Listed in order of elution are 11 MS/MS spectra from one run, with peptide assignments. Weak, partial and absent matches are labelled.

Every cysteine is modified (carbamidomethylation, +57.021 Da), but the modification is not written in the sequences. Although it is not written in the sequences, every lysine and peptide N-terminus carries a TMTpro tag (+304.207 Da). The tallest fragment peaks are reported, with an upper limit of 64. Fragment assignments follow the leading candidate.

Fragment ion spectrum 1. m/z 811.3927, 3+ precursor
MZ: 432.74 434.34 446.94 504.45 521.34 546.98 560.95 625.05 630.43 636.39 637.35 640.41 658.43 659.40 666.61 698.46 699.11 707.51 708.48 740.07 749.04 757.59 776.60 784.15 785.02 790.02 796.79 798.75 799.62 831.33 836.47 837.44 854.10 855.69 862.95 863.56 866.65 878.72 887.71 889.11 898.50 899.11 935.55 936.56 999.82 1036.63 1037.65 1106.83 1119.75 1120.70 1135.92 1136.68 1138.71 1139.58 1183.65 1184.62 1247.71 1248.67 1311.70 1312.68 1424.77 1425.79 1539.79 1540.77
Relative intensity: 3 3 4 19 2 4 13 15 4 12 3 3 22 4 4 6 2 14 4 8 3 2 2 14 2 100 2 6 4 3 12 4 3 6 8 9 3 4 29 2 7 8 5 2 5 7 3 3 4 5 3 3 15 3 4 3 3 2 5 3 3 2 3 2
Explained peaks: 636.39 -> y5; 707.51 -> y6 +A; 836.47 -> y7 +E; 935.55 -> y8 +V; 1036.63 -> y9 +T; 1183.65 -> y10 +M(ox); 1311.70 -> y11 +Q; 1424.77 -> y12 +I; 1539.79 -> y13 +D; 887.71 -> y15++ +PH; 434.34 -> b1 +E; 521.34 -> b2 +S; 658.43 -> b3 +H; 446.94 -> b5++ +PH; 504.45 -> b6++ +D; 1120.70 -> b7 +I; 560.95 -> b7++; 625.05 -> b8++ +Q; 698.46 -> b9++ +M(ox); 749.04 -> b10++ +T; 862.95 -> b12++ +VE; 898.50 -> b13++ +A; 640.41 -> b3-H2O; 630.43 -> a3; 637.35 -> y5 isotope; 659.40 -> b3 isotope; 708.48 -> y6 isotope; 837.44 -> y7 isotope; 936.56 -> y8 isotope; 1037.65 -> y9 isotope; 1184.62 -> y10 isotope; 1312.68 -> y11 isotope; 1425.79 -> y12 isotope; 1540.77 -> y13 isotope
Sequences that fit:
* ESHPHDIQM(ox)TVEAPNYSR with an M+1 precursor (0.99)
Formula: C97[13C]7H160N28[15N]2O35S
Calculated mass: 2430.1559 Da
Explained intensity: 51%
Bonds covered: 12 of 17
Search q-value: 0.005

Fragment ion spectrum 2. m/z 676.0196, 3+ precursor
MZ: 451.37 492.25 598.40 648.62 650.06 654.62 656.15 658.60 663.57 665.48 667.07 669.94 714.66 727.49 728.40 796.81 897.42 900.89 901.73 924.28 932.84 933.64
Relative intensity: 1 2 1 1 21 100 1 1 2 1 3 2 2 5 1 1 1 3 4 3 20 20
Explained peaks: 727.49 -> y3 +EM(ox)K; 650.06 -> b8++; 714.66 -> b9++ +E; 669.94 -> prec-H2O+++; 728.40 -> y3 isotope
Sequences that fit:
* YTREESIDEM(ox)K with an M+1 precursor (0.80)

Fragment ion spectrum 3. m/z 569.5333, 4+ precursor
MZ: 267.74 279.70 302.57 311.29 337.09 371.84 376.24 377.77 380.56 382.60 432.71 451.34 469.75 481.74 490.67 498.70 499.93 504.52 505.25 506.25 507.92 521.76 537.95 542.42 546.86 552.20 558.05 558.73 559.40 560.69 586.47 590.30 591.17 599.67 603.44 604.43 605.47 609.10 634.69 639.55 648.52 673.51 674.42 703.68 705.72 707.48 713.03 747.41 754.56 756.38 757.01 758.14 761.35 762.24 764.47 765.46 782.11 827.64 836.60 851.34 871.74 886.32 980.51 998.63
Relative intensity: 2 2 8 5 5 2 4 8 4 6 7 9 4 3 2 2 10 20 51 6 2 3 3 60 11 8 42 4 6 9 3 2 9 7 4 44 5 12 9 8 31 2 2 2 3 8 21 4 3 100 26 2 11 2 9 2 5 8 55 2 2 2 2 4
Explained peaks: 451.34 -> y1 +K; 754.56 -> y4 +YT(-h2o)G; 998.63 -> y6 +PF; 499.93 -> y6++; 648.52 -> y8++ +CH; 713.03 -> y9++ +E; 756.38 -> y10++ +S; 836.60 -> y11++ +C; 558.05 -> y11+++; 376.24 -> b1 +A; 505.25 -> b2 +E; 604.43 -> b3 +V; 764.47 -> b4 +C; 851.34 -> b5 +S; 761.35 -> b10++; 586.47 -> b3-H2O; 591.17 -> y12+++ or y3; 506.25 -> b2 isotope; 605.47 -> b3 isotope; 765.46 -> b4 isotope
Sequences that fit:
* AEVCSECHPFYT(-h2o)GK (0.85)
Formula: C88[13C]14H153N21[15N]4O29S2
Calculated mass: 2274.1059 Da
Explained intensity: 58%
Bonds covered: 9 of 13
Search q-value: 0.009

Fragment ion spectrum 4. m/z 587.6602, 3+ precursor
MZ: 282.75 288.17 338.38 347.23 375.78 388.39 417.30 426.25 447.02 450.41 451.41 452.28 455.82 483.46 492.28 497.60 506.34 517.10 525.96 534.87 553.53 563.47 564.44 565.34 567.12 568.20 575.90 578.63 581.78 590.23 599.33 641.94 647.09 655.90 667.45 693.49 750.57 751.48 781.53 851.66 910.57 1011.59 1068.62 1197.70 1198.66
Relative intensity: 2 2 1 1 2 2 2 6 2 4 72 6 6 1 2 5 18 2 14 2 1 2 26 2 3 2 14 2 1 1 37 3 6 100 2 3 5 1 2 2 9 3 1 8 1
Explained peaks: 451.41 -> y1 +K; 564.44 -> y2 +I; 282.75 -> y2++; 693.49 -> y3 +E; 750.57 -> y4 +G; 426.25 -> y5++ +T; 667.45 -> b3 +FTN; 781.53 -> b4 +N; 910.57 -> b5 +E; 455.82 -> b5++; 1011.59 -> b6 +T; 506.34 -> b6++; 1068.62 -> b7 +G; 534.87 -> b7++; 1197.70 -> b8 +E; 599.33 -> b8++; 525.96 -> b7-H2O++; 565.34 -> y2 isotope; 751.48 -> y4 isotope; 1198.66 -> b8 isotope
Sequences that fit:
* FTNNETGEIK (0.99)
Formula: C65[13C]14H127N15[15N]4O25
Calculated mass: 1759.9602 Da
Explained intensity: 57%
Bonds covered: 7 of 9
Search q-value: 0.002
Specificity: one end was not made by the enzyme

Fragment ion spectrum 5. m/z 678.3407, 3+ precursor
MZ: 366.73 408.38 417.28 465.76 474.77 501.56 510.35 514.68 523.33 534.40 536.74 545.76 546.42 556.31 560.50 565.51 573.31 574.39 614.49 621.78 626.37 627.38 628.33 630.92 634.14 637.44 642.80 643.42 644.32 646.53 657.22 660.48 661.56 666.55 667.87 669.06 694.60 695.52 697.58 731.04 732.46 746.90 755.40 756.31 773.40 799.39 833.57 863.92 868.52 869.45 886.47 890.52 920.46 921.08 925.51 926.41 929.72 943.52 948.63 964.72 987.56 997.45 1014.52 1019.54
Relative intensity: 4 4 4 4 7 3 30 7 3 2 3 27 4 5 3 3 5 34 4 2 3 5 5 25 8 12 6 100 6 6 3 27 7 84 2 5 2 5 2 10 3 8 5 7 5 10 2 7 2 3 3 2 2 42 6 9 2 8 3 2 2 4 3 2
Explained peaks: 573.31 -> y5; 773.40 -> y7 +EA; 886.47 -> y8 +L; 943.52 -> y9 +G; 1014.52 -> y10 +A; 560.50 -> b3 +IAA; 732.46 -> b5 +TA; 833.57 -> b6 +T; 948.63 -> b7 +D; 1019.54 -> b8 +A; 510.35 -> b8++; 545.76 -> b9++ +A; 574.39 -> b10++ +G; 630.92 -> b11++ +L; 731.04 -> b13++ +EA; 921.08 -> b16++ +HEN; 626.37 -> y6-H2O; 755.40 -> y7-H2O; 926.41 -> y9-NH3; 643.42 -> b4-H2O; 799.39 -> b14++ or y17-H2O++
Sequences that fit:
* IAATATDAAGLEAHENSS (0.99)
Formula: C78[13C]7H138N22[15N]2O33
Calculated mass: 2032.0034 Da
Explained intensity: 53%
Bonds covered: 10 of 17
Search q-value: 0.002
Specificity: one end was not made by the enzyme

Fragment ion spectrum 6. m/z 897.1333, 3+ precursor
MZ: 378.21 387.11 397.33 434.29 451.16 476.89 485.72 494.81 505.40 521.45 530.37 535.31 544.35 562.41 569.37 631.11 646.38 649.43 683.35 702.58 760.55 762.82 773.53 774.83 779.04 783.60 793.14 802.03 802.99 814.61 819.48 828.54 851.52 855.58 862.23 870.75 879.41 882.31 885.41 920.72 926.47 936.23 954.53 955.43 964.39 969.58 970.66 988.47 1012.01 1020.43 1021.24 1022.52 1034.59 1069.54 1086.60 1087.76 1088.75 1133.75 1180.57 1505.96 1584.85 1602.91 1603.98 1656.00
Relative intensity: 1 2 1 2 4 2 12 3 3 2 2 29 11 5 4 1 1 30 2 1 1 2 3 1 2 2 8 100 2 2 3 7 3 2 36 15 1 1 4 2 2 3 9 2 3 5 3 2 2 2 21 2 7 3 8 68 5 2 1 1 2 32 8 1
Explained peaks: 649.43 -> y5; 819.48 -> y7 +GL; 920.72 -> y8 +T; 1034.59 -> y9 +N; 1602.91 -> y14; 802.03 -> y14++; 851.52 -> y15++ +V; 434.29 -> b1 +E; 505.40 -> b2 +A; 562.41 -> b3 +G; 773.53 -> b6 +PGG; 494.81 -> b8++ +QS; 1087.76 -> b9 +V; 828.54 -> b14++; 936.23 -> b16++ +NT; 1021.24 -> b18++ +GL; 535.31 -> y4-NH3; 793.14 -> y14-H2O++; 544.35 -> b3-H2O; 1088.75 -> b9 isotope; 1603.98 -> y14 isotope
Sequences that fit:
* EAGPGGQSVPPQFVNTGLPEFTR (0.99)
Formula: C114[13C]7H186N30[15N]2O37
Calculated mass: 2688.3832 Da
Explained intensity: 69%
Bonds covered: 10 of 22
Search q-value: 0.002
Specificity: one end was not made by the enzyme

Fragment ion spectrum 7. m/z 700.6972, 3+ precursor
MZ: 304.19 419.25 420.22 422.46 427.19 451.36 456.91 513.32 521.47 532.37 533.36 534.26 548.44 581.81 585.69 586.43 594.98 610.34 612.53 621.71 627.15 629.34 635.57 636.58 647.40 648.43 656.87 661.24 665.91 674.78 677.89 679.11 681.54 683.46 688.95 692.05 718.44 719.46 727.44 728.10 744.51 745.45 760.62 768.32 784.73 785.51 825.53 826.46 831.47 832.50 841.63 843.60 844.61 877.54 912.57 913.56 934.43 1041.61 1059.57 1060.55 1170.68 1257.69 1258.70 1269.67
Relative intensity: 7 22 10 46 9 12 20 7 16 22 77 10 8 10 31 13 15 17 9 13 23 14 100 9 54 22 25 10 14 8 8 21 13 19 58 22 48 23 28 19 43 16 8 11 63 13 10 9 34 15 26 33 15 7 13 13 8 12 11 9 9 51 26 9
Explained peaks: 304.19 -> y2 +ER; 419.25 -> y3 +D; 532.37 -> y4 +L; 647.40 -> y5 +D; 718.44 -> y6 +A; 831.47 -> y7 +L; 1059.57 -> y9 +EV; 594.98 -> y10++ +E; 1257.69 -> y11 +S(-h2o); 679.11 -> y12++ +V; 784.73 -> y14++ +PN; 533.36 -> b2 +DI; 744.51 -> b4 +PN; 843.60 -> b5 +V; 422.46 -> b5++; 912.57 -> b6 +S(-h2o); 1041.61 -> b7 +E; 1170.68 -> b8 +E; 585.69 -> b8++; 1269.67 -> b9 +V; 635.57 -> b9++; 692.05 -> b10++ +L; 612.53 -> b3-H2O; 825.53 -> b5-H2O; 456.91 -> y8-H2O++ or b6++; 521.47 -> y9-H2O++ or b7++; 629.34 -> y11++ or y5-H2O; 534.26 -> b2 isotope; 648.43 -> y5 isotope; 719.46 -> y6 isotope; 745.45 -> b4 isotope; 832.50 -> y7 isotope; 844.61 -> b5 isotope; 1258.70 -> y11 isotope
Sequences that fit:
* DIPNVS(-h2o)EEVLADLDER (0.90)
Formula: C84[13C]7H147N21[15N]2O33
Calculated mass: 2099.0707 Da
Explained intensity: 68%
Bonds covered: 12 of 15

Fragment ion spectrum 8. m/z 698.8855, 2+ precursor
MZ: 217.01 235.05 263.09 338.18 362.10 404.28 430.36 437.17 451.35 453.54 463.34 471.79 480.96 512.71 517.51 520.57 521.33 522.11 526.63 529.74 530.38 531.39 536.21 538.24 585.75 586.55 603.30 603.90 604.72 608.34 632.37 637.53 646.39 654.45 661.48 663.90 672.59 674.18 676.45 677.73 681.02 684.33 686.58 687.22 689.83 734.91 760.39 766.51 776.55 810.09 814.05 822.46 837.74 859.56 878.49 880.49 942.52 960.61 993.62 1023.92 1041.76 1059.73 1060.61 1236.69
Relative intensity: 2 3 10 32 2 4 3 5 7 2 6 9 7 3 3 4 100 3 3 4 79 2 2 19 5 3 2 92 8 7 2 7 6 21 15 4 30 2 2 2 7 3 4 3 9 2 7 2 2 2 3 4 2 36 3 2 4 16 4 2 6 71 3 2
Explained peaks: 338.18 -> y3 +FDG; 437.17 -> y4 +V; 538.24 -> y5 +T; 880.49 -> y9; 993.62 -> y10 +L; 404.28 -> b1 +V; 517.51 -> b2 +L; 632.37 -> b3 +D; 760.39 -> b5 +GA; 859.56 -> b6 +V; 960.61 -> b7 +T; 1059.73 -> b8 +V; 942.52 -> b7-H2O; 1041.76 -> b8-H2O; 661.48 -> a4; 689.83 -> prec-H2O++; 1060.61 -> b8 isotope
Sequences that fit:
* VLDGAVTVFDG (0.99)
Formula: C57[13C]7H102N12[15N]2O20
Calculated mass: 1395.7570 Da
Explained intensity: 33%
Bonds covered: 7 of 10
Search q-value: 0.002
Specificity: one end was not made by the enzyme

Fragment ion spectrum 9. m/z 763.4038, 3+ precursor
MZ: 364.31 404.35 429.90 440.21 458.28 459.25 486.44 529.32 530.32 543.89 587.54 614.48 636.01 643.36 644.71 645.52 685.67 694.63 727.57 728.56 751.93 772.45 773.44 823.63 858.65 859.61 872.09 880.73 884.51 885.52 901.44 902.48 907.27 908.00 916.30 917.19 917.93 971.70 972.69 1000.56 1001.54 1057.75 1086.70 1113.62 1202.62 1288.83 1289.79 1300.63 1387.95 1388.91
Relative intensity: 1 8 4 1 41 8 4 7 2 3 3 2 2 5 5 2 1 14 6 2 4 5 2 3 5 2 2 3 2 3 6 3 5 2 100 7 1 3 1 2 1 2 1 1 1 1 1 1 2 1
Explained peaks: 458.28 -> y4; 529.32 -> y5 +A; 643.36 -> y6 +N; 772.45 -> y7 +E; 901.44 -> y8 +E; 1000.56 -> y9 +V; 1202.62 -> y11 +SD; 404.35 -> b1 +V; 614.48 -> b3 +PL; 727.57 -> b4 +L; 858.65 -> b5 +M; 971.70 -> b6 +L; 1086.70 -> b7 +D; 543.89 -> b7++; 694.63 -> b10++ +SDV; 823.63 -> b12++ +EE; 880.73 -> b13++ +N; 916.30 -> b14++ +A; 1057.75 -> b17++ +PGE; 884.51 -> y8-NH3; 885.52 -> y16-H2O++; 907.27 -> b14-H2O++; 459.25 -> y4 isotope; 530.32 -> y5 isotope; 728.56 -> b4 isotope; 773.44 -> y7 isotope; 859.61 -> b5 isotope; 902.48 -> y8 isotope; 972.69 -> b6 isotope; 1001.54 -> y9 isotope
Sequences that fit:
* VPLLMLDSDVEENAPGER (0.90)
Formula: C92[13C]7H163N23[15N]2O34S
Calculated mass: 2287.1691 Da
Explained intensity: 84%
Bonds covered: 13 of 17
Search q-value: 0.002

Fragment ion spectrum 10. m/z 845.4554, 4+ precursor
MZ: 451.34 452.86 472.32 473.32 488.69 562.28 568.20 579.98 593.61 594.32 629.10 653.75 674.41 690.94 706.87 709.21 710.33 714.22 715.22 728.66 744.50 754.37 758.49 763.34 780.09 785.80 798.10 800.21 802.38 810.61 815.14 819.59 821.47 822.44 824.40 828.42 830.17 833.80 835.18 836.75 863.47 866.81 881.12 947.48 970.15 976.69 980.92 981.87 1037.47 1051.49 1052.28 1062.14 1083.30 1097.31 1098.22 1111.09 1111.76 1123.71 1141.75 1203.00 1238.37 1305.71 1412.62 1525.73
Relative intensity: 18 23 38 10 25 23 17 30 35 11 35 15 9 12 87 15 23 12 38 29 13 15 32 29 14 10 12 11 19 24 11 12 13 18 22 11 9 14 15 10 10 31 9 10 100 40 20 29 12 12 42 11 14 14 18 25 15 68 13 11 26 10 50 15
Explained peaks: 472.32 -> y4; 452.86 -> y5++ +K; 593.61 -> y8++ +PLA; 629.10 -> y9++ +A; 744.50 -> y11++ +AC; 866.81 -> y13++ +ED; 1037.47 -> y16++ +LDL; 674.41 -> b4; 579.98 -> b9++; 1305.71 -> b10 +F; 824.40 -> b13++ +LDL; 981.87 -> b16++ +EDA; 1097.31 -> b18++ +CA; 815.14 -> b13-H2O++; 473.32 -> y4 isotope
Sequences that fit:
* AQGLAADQVFLDLEDACAPLAKPEAR with an M+1 precursor (0.80)

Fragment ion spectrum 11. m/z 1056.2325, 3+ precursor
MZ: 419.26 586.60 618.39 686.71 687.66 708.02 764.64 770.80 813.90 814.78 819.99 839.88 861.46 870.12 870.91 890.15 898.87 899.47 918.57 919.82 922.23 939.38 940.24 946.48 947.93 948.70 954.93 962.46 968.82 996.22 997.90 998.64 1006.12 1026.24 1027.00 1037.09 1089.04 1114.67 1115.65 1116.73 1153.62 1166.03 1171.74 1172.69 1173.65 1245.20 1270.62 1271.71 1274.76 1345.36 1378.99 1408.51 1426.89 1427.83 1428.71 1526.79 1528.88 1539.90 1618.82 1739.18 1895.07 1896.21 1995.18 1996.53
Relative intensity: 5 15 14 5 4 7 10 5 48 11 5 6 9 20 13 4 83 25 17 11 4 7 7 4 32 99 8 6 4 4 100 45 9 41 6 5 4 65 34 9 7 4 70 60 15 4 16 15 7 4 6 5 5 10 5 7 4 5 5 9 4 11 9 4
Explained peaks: 618.39 -> y6; 861.46 -> y8 +DQ; 918.57 -> y9 +G; 1114.67 -> y11 +PV; 1171.74 -> y12 +G; 586.60 -> y12++; 1270.62 -> y13 +V; 1426.89 -> y15 +GV; 1539.90 -> y16 +L; 770.80 -> y16++; 819.99 -> y17++ +V; 419.26 -> b1 +N; 686.71 -> b4 +PGL; 1526.79 -> b12; 1739.18 -> b14 +VL; 870.12 -> b14++; 898.87 -> b15++ +G; 1895.07 -> b16 +V; 947.93 -> b16++; 997.90 -> b17++ +V; 1026.24 -> b18++ +G; 1153.62 -> y12-H2O; 939.38 -> b16-H2O++; 1115.65 -> y11 isotope; 1172.69 -> y12 isotope; 1271.71 -> y13 isotope
Sequences that fit:
* NPGLDPATIDDIVLGVVGPVGDQGSDIAR with an M+2 precursor (0.85)
* N(deam)PGLDPATIDDIVLGVVGPVGDQGSDIAR with an M+1 precursor (0.05)
Deamidation and a 13C precursor both add about 1 Da.
Formula: C131[13C]7H227N35[15N]2O47
Calculated mass: 3163.6686 Da
Explained intensity: 60%
Bonds covered: 12 of 28

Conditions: The specimen is from Streptomyces venezuelae. The proteins were cleaved with trypsin. Fragment spectra were generated by CID and measured on Orbitrap Eclipse. Fragment masses are of low resolution, good to about 0.5 m/z.